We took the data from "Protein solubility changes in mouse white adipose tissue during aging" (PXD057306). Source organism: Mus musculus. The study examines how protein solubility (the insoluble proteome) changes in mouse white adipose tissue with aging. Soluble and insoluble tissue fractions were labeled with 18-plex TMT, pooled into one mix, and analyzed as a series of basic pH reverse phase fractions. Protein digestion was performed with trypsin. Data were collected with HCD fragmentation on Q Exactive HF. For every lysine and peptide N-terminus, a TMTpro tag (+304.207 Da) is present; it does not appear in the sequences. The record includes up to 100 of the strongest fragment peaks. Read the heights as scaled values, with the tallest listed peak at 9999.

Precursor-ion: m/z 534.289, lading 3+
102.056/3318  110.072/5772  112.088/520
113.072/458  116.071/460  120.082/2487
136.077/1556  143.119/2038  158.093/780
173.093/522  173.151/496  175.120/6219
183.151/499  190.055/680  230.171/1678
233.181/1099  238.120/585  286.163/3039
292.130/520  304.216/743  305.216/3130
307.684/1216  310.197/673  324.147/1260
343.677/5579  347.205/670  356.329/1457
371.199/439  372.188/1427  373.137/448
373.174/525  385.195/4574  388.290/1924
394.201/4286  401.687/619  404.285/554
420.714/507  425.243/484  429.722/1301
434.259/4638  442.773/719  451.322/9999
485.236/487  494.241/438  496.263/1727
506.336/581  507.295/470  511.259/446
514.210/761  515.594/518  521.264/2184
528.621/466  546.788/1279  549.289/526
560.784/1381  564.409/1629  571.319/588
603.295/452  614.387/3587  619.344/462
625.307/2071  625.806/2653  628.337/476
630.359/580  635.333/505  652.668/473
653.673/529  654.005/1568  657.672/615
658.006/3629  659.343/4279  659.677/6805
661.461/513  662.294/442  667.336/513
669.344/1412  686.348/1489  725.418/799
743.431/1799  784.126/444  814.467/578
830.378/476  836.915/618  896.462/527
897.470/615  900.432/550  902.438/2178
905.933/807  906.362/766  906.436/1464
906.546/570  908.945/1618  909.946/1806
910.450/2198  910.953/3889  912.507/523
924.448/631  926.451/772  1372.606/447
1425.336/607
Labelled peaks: imm. E 102.06 | imm. H 110.07 | imm. Y 136.08 | b2^2+ 286.16 | whole tag 305.22 | b3^2+ 343.68 | b4-18^2+ 385.20 | b4^2+ 394.20 | b5-18^2+ 420.71 | b5^2+ 429.72 | b1 434.26 | y1 451.32 | b6-18^2+ 485.24 | b6^2+ 494.24 | b2 571.32 | y2 614.39 | b3 686.35 | y3-18 725.42 | y3 743.43 | y4 814.47
Candidate peptides:
1. EHDTAEYK, firm
Mods: only the fixed ones
Formula: C58[13C]14H111N13[15N]4O23
Bonds covered: 7 of 7
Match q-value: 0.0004
Protein: Tyrosine-protein phosphatase non-receptor type 6 (Ptpn6, P29351)
Position in protein: 384-391
Taxon: Mus musculus
Measured neutral mass: 1599.845 Da
Order not shown by the fragments: none